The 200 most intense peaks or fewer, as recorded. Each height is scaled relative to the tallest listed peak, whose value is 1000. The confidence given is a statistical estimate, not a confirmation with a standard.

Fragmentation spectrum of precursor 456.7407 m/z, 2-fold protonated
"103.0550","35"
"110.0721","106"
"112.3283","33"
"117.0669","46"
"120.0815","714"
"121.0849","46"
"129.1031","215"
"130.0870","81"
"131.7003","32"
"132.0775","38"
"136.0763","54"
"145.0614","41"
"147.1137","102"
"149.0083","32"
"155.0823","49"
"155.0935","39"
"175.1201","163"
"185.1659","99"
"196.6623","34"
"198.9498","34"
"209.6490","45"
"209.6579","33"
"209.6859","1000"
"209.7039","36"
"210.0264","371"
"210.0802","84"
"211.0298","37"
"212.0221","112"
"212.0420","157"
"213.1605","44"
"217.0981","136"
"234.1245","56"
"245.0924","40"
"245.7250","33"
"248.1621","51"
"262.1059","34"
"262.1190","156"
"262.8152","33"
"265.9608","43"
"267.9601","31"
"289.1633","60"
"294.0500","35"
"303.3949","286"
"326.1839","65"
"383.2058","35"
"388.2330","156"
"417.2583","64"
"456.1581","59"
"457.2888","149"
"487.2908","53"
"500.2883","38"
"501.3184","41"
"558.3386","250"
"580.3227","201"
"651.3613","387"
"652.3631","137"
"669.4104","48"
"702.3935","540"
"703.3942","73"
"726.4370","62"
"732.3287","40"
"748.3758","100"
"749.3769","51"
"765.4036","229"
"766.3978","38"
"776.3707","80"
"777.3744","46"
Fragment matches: 120.08 (immonium F), 121.08 (immonium F isotope), 136.08 (immonium Y), 175.12 (y1), 234.12 (a2), 245.09 (b2-NH3), 262.12 (b2), 326.18 (y5^2), 383.21 (y6^2), 417.26 (y3), 580.32 (y4), 651.36 (y5), 652.36 (y5 isotope), 748.38 (y6-NH3), 749.38 (y6-NH3 isotope), 765.40 (y6)
Candidate: FNAYNKR
Estimated probability: 98%
Elemental formula: C41H61N13O11
Precursor mass error: +6.0 ppm
Cleavages seen: 5 of 6
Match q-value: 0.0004
Species: Drosophila melanogaster

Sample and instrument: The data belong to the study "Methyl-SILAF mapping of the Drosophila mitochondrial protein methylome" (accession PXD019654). Material from Drosophila melanogaster was analysed. Enzymatic digestion was performed using trypsin. Fragment ions were generated by HCD.